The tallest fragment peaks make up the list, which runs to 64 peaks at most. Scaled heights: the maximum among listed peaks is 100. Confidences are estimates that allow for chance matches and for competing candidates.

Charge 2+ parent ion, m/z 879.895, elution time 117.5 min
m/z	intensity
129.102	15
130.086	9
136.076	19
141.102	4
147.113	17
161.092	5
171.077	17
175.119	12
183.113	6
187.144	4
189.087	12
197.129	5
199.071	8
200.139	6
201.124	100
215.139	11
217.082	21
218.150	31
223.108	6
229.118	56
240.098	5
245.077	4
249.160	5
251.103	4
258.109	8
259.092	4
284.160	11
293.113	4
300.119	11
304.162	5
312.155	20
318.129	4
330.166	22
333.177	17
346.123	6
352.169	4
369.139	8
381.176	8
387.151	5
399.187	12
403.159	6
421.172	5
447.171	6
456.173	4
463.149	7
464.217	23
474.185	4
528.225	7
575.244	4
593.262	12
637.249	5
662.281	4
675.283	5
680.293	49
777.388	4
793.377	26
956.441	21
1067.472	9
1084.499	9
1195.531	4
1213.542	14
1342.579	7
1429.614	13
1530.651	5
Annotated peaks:
147.113,y(1)
218.150,y(2)
333.177,y(3)
464.217,y(4)
593.262,y(5)
680.293,y(6)
793.377,y(7)
956.441,y(8)
1084.499,y(9)
1213.542,y(10)
1342.579,y(11)
1429.614,y(12)
1530.651,y(13)
229.118,b(2)
330.166,b(3)
675.283,b(6)
129.102,y(1)-H2O
130.086,y(1)-NH3
200.139,y(2)-H2O
575.244,y(5)-H2O
662.281,y(6)-H2O
1067.472,y(9)-NH3
1195.531,y(10)-H2O
312.155,b(3)-H2O
399.187,b(4)-H2O
528.225,b(5)-H2O
201.124,a(2)
161.092,TS-CO internal
171.077,TS-H2O internal
187.144,LT-CO internal
189.087,TS internal
197.129,LT-H2O internal
199.071,SE-H2O internal
215.139,LT internal
217.082,SE internal
240.098,EQ-H2O internal
258.109,EQ internal
259.092,EE internal
300.119,TSE-H2O internal
318.129,TSE internal
346.123,SEE internal
369.139,EEQ-H2O internal
387.151,EEQ internal
403.159,EQY-H2O internal
421.172,EQY internal
447.171,TSEE internal
463.149,SEMD internal
474.185,SEEQ internal
136.076,Imm-Y
Candidate sequences:
* DLTSEEQYISEMDAK (confident)
PTMs: none | Elemental formula: C73H115N17O31S | Intensity explained: 89% | Protein: Probable ATP-citrate synthase (acly-1, P53585) | Position in protein: 256-270 | Organism: Caenorhabditis elegans | Order not shown by the fragments: D1-L2

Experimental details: The study covers Caenorhabditis elegans and Homo sapiens. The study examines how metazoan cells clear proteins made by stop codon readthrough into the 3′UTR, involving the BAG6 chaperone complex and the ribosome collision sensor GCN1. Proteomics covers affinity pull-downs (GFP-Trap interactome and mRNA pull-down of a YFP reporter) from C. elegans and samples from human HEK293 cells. Digestion of the proteins employed trypsin. Instrument: Q Exactive HF, HCD.